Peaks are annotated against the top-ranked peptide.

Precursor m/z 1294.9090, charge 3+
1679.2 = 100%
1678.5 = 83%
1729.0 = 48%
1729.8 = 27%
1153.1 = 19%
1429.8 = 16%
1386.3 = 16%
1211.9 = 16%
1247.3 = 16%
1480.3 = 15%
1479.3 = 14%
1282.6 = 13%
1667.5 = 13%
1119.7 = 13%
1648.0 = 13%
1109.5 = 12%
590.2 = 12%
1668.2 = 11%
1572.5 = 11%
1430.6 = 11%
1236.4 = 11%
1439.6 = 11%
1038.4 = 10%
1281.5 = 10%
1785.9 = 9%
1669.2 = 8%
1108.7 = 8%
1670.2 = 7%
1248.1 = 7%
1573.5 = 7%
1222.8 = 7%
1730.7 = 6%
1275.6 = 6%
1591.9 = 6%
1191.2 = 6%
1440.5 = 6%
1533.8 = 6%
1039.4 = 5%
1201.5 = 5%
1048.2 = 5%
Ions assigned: 590.2 = y5, 1038.4 = y9, 1109.5 = y10, 1281.5 = y12, 1439.6 = y14, 1048.2 = y19²⁺, 1211.9 = y22²⁺, 1247.3 = y23²⁺, 1386.3 = y25²⁺, 1429.8 = y26²⁺, 1479.3 = y27²⁺, 1572.5 = y29²⁺, 1678.5 = y31²⁺, 1729.0 = y32²⁺, 1275.6 = b12, 1108.7 = b20²⁺, 1222.8 = b22²⁺, 1039.4 = y9+i, 1440.5 = y14+i
Suggested sequence: VTLITPDGEVSYDAPDDEYILDSAGDAGYDLPASC[Carbamidomethyl]R with a sodium ion in place of a proton (+21.982 Da) (unlocalised)
Probability correct: 0.40
Other candidates: other [0.60]
Observed mass: 3881.705 Da

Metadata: Species in the dataset: Synechococcus sp. and Picosynechococcus sp. PCC 7002. APEX2 proximity labelling was used to map the thylakoid lumen proteome of the cyanobacterium Synechococcus sp. PCC 7002. Biotinylated proteins from cells expressing lumen-targeted PsbU-APEX2 were compared with those from cells expressing cytoplasmic GFP-APEX2 (two independent samples each) by label-free proteomics. Conditions of this sample: strain: PCC 7002; material: cells; medium: A+ medium, 37 °C, continuous light; treatment: biotin-phenol 2.5 mM 30 min then H2O2 10 mM 1 min (APEX2 labelling); extract: streptavidin enrichment of biotinylated proteins, on-bead trypsin digest. The peptides come from proteins digested with trypsin. Analysis was carried out on Q Exactive HF-X. MS2 resolution: low (0.5 m/z tolerance).